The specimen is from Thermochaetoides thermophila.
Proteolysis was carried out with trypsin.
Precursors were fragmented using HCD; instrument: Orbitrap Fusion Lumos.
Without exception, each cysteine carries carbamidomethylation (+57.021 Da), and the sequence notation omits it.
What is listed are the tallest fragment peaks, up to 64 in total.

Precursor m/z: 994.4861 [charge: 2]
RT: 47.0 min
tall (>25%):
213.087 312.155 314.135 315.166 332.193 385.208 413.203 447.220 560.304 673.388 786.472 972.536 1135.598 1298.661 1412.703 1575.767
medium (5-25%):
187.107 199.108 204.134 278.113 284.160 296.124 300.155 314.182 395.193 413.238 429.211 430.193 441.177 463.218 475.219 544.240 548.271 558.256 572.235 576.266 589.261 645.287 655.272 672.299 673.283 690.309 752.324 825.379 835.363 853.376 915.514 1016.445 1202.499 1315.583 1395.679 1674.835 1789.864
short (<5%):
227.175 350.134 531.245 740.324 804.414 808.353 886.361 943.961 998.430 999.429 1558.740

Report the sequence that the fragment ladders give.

The neutral mass is 1986.958 Da for the 2+ precursor at m/z 994.4861.

y-ion ladder, read starting at the C-terminus, from H2O plus a proton (19.018):
y2 204.134: +185.116 = a gap (could be G + K, in either order)
y3 332.193: +128.059 = Q
y4 447.220: +115.027 = D
y5 560.304: +113.084 = L/I
y6 673.388: +113.084 = L/I
y7 786.472: +113.084 = L/I
y8 915.514: +129.042 = E
y9 972.536: +57.022 = G
y10 1135.598: +163.062 = Y
y11 1298.661: +163.063 = Y
y12 1412.703: +114.042 = N
y13 1575.767: +163.064 = Y
y14 1674.835: +99.068 = V
y15 1789.864: +115.029 = D
The gap from the last y ion to the whole peptide (MH+) is 198.10, which corresponds to a gap (could be P + T, in either order)

b ions: N-terminus first, starting mass one proton (1.007):
b2 199.108: +198.101 = a gap (could be P + T, in either order)
b3 314.135: +115.027 = D
b4 413.203: +99.068 = V
b5 576.266: +163.063 = Y
b6 690.309: +114.043 = N
b7 853.376: +163.067 = Y
b8 1016.445: +163.069 = Y
b10 1202.499: +186.054 = a gap (could be A + D, or E + G, in either order)
b11 1315.583: +113.084 = L/I

Together the steps give [gap 198.101]DVYNYYGELLLDQ[gap 185.116], with each open stretch written as its mass. L is written for L/I.

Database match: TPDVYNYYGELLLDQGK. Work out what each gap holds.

198.101 = TP (calculated 198.100)
185.116 = GK (calculated 185.116)
The whole peptide comes to 1986.957 Da, against 1986.958 measured.

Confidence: confident
Identified fragments: y2+ = 204.134, y3+ = 332.193, y4+ = 447.220, y5+ = 560.304, y6+ = 673.388, y7+ = 786.472, y8+ = 915.514, y9+ = 972.536, y10+ = 1135.598, y11+ = 1298.661, y12+ = 1412.703, y13+ = 1575.767, y14+ = 1674.835, y15+ = 1789.864, y16++ = 943.961, b2+ = 199.108, b3+ = 314.135, b4+ = 413.203, b5+ = 576.266, b6+ = 690.309, b7+ = 853.376, b8+ = 1016.445, b10+ = 1202.499, b11+ = 1315.583, y2-NH3+ = 187.107, y3-H2O+ = 314.182, y3-NH3+ = 315.166, y4-H2O+ = 429.211, y4-NH3+ = 430.193, y12-NH3+ = 1395.679, y13-NH3+ = 1558.740, b3-H2O+ = 296.124, b4-H2O+ = 395.193, b5-H2O+ = 558.256, b6-H2O+ = 672.299, b6-NH3+ = 673.283, b7-H2O+ = 835.363, b8-H2O+ = 998.430, a4+ = 385.208, a5+ = 548.271, a7+ = 825.379, internal PD = 213.087, internal LL = 227.175, internal YN = 278.113, internal GEL = 300.155, internal PDV = 312.155, internal YGE = 350.134, internal GELL = 413.238, internal YNY = 441.177, internal YGEL = 463.218, internal PDVY = 475.219, internal PDVYN = 589.261, internal PDVYNY = 752.324, b8-H2O+ isotope = 999.429